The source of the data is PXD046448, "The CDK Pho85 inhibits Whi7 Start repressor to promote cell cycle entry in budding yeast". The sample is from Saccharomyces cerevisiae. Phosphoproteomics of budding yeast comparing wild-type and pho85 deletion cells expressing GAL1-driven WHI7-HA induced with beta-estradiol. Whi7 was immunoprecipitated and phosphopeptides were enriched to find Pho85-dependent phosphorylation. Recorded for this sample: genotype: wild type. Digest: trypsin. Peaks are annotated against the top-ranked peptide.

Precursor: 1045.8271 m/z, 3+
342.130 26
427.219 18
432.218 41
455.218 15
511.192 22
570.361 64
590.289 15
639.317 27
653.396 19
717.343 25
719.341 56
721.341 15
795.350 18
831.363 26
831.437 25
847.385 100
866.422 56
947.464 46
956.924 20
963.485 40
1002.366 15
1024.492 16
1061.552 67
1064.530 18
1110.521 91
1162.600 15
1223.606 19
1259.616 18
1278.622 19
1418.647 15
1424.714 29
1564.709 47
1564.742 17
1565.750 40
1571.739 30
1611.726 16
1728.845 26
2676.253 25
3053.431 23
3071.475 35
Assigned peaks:
m/z 342.130: internal PED
m/z 432.218: y4
m/z 570.361: b5
m/z 639.317: b11++
m/z 653.396: b6-H2O
m/z 717.343: internal PEDIYV
m/z 719.341: y6
m/z 831.363: y7-NH3
m/z 831.437: b7
m/z 847.385: y14-H2O++
m/z 947.464: y8
m/z 956.924: b16++
m/z 1024.492: parent-CH4SO+++
m/z 1061.552: b9
m/z 1110.521: y9
m/z 1162.600: b10
m/z 1223.606: y10
m/z 1259.616: b11-H2O
m/z 1424.714: b12
m/z 1564.742: y13
m/z 1571.739: b13
Call: KQVTLTC(cam)MVTDFM(ox)PEDIYVEWTNNGK - highly likely, 90%
Precursor error: +6.2 ppm
Intensity explained: 62%
Order not shown by the fragments: K1-L5, T6-C7, M8-V9, P14-D16, V19-E20, W21-T22, N23-K26